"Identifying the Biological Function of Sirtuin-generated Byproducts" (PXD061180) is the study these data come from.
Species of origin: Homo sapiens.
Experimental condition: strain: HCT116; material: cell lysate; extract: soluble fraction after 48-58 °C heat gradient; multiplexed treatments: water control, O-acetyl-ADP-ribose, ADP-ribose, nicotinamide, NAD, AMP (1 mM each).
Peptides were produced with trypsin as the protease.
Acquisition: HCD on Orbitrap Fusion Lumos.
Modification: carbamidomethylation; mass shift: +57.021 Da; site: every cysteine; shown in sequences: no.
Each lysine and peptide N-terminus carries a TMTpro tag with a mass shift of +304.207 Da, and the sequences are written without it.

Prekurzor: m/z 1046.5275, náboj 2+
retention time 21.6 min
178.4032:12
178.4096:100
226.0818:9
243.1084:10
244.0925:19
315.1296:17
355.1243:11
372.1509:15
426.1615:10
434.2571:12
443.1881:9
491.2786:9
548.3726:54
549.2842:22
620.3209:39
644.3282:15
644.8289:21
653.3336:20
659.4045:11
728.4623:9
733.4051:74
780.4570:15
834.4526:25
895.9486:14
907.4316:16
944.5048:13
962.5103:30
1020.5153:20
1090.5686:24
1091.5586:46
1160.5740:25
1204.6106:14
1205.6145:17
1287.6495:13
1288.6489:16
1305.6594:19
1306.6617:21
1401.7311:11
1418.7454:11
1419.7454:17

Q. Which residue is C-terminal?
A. Asparagine, symbol N.

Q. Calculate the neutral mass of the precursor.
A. Mass (neutral) 2091.040 Da, computed as (m/z − 1.00728) × 2.

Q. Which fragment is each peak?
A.
b(1): 434.2571
b(2): 549.2842
b(3): 620.3209
b(4): 733.4051
b(5): 834.4526
b(6): 962.5103
b(7): 1090.5686
b(8): 1204.6106
b(9): 1305.6594
b(10): 1418.7454
b(6)-18: 944.5048
b(9)-18: 1287.6495
int. NEA: 315.1296
int. QNE: 372.1509
int. QNEA: 443.1881
b(8) iso1: 1205.6145
b(9)-18 iso1: 1288.6489
b(9) iso1: 1306.6617
b(10) iso1: 1419.7454

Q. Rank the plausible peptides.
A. EDAITQQNTIQNEAVN
Estimated confidence: very high